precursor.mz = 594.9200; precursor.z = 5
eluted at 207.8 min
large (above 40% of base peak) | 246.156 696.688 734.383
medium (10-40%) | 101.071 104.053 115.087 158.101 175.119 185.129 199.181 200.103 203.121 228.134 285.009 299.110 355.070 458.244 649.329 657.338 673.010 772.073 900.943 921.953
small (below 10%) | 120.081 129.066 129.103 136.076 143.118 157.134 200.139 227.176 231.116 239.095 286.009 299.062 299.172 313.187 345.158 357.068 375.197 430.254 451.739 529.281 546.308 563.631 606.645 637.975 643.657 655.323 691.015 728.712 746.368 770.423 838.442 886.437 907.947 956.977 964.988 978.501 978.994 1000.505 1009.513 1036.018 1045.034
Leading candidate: MVGGIAQIIAAQEEMLRKERELEEAR
Probability: 90%
Modified residues: none
Mass error: +7.0 ppm
Measured neutral mass: 2969.564 Da
Stretches of unproven order: M1-V2, E14-E19, E21-E23
Annotated peaks: 696.688 -> y17+++; 246.156 -> y2; 734.383 -> y18+++; 673.010 -> y16+++; 203.121 -> a2; 772.073 -> y19+++; 175.119 -> y1; 657.338 -> b7; 200.103 -> AQ internal; 101.071 -> Q immonium; 900.943 -> y14-NH3++; 104.053 -> M immonium; 228.134 -> GGI internal; 458.244 -> b5; 649.329 -> y15+++; 185.129 -> IA internal; 199.181 -> II-CO internal; 231.116 -> b2; 770.423 -> b8; 1036.018 -> y17-NH3++; 563.631 -> y13+++; 157.134 -> IA-CO internal; 299.172 -> GGIA internal; 529.281 -> b6; 1000.505 -> y16-NH3++; 451.739 -> y7++; 746.368 -> y6; 375.197 -> y3; 345.158 -> b4; 227.176 -> II internal; 606.645 -> y14+++; 838.442 -> y21+++; 313.187 -> IAQ internal

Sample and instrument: This one is from Homo sapiens. The sample: material: peripheral blood mononuclear cells; treatment: inflammatory stimulation; extract: cytoplasmic protein fraction; method: Q Exactive, shotgun LC-MS/MS. Digested with trypsin. Note that fragmentation was by HCD.